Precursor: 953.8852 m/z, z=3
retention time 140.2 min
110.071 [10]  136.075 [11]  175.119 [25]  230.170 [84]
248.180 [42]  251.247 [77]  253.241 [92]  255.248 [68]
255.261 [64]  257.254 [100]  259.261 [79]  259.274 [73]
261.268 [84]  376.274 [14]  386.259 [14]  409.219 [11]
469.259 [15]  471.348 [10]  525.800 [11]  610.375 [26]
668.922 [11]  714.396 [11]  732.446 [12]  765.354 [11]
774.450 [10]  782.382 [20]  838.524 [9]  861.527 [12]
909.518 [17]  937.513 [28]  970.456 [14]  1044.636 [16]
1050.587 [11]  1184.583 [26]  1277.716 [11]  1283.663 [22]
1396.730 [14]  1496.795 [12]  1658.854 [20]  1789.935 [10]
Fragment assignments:
136.075	imm(Y)
175.119	y1
230.170	tag ion
409.219	y3
471.348	b2
732.446	b9 2+
765.354	y6-NH3
782.382	y6
838.524	b11 2+
970.456	y8
1184.583	y10
1283.663	y11
1396.730	y12
1658.854	y14
Proposed peptides:
- LK[TMT6plex]TGSQK[TMT6plex]YVLVTLSTPFESFR - 90%
Formula: C127[13C]8H217N29[15N]2O36
Precursor error: +0.9 ppm
Bonds covered: 9 of 20
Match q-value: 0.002
Residues the ladder does not order: L1-K2, T3-K7, Y8-V9, T12-L13, S14-T15, P16-E18, S19-F20

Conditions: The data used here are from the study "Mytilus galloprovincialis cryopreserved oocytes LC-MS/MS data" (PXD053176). Sampled organism(s): Mytilus galloprovincialis. Conditions of this sample: material: oocytes; multiplexed conditions: seawater control, DMSO 1.5 M, ethylene glycol 1.5 M, each cryoprotectant with flash freezing or monitored slow freezing; fraction: 8. Digestion was done with trypsin. Analysis was carried out on LTQ Orbitrap Elite.